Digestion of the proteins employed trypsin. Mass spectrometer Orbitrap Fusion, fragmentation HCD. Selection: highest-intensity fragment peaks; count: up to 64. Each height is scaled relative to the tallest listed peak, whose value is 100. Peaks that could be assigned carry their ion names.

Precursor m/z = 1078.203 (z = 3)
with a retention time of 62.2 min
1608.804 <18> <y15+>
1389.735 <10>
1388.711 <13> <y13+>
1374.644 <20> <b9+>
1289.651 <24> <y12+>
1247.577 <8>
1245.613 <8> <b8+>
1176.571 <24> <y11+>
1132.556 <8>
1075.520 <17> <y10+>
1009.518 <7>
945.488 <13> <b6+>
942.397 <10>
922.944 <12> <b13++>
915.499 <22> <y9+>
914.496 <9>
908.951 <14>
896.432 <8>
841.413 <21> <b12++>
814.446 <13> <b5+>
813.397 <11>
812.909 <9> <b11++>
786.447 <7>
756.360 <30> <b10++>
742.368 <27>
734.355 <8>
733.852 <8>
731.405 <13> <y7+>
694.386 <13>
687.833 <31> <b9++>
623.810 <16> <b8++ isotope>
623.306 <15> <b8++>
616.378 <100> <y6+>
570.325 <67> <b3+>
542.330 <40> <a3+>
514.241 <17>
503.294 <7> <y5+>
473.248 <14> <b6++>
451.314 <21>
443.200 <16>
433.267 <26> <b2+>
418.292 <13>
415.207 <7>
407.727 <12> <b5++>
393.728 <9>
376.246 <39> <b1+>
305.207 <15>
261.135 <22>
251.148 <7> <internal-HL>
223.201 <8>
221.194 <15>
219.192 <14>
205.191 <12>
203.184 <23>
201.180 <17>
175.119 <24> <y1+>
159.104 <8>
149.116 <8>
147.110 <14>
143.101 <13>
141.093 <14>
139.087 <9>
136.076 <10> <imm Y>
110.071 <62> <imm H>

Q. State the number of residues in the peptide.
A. Length: 26 residues.

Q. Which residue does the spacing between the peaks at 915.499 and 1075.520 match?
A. A gap of 160.021 fits cysteine (C) with carbamidomethylation, residue mass 160.031.

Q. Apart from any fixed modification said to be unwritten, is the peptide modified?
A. Yes. To report: an iTRAQ 8-plex tag on the N-terminus, carbamidomethylation on C17 and deamidation on N20.

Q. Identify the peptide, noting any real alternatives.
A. (itraq8)-AGHPFMWNEHLGYVLTC(cam)PSN(deam)LGTGLR (firm, 99%)

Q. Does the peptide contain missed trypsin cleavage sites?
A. None present.

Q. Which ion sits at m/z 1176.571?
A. The signal at m/z 1176.571 corresponds to y11+, namely the last 11 residues (TCPSNLGTGLR), charge 1+.

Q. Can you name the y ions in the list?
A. y1, y5, y6, y7, y9, y10, y11, y12, y13 and y15.